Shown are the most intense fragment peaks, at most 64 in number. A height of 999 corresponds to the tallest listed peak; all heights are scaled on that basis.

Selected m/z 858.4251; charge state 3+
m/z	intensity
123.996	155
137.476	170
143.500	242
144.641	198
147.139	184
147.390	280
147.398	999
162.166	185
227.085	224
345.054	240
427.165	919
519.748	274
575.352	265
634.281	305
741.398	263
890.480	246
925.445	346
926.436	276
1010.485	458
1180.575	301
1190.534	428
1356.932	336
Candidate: NPITHEQFAAALQAATEAVSSSSSR
ID confidence: 0.60
Other possibilities: anything else, probability 0.40
Neutral mass: 2572.253 Da
Annotated peaks:
123.996	155	n/a
137.476	170	n/a
143.500	242	n/a
144.641	198	n/a
147.139	184	n/a
147.390	280	n/a
147.398	999	n/a
162.166	185	n/a
227.085	224	n/a
345.054	240	n/a
427.165	919	n/a
519.748	274	b9++
575.352	265	n/a
634.281	305	n/a
741.398	263	n/a
890.480	246	n/a
925.445	346	n/a
926.436	276	n/a
1010.485	458	y10
1180.575	301	b11
1190.534	428	n/a
1356.932	336	n/a

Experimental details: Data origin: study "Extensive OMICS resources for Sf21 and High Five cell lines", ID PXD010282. Organisms in this study: Spodoptera frugiperda and Trichoplusia ni. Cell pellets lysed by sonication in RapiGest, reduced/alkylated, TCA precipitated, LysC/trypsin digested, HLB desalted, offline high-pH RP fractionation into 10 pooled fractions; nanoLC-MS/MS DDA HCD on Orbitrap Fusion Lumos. The sample: strain: High Five; material: cells; extract: tryptic peptides, high pH reversed-phase prefractionated; method: MaxQuant Andromeda peak list, HCD FTMS. Cleavage enzyme: trypsin. Fragment m/z values are singly charged equivalents where a charge could be assigned, and as recorded otherwise.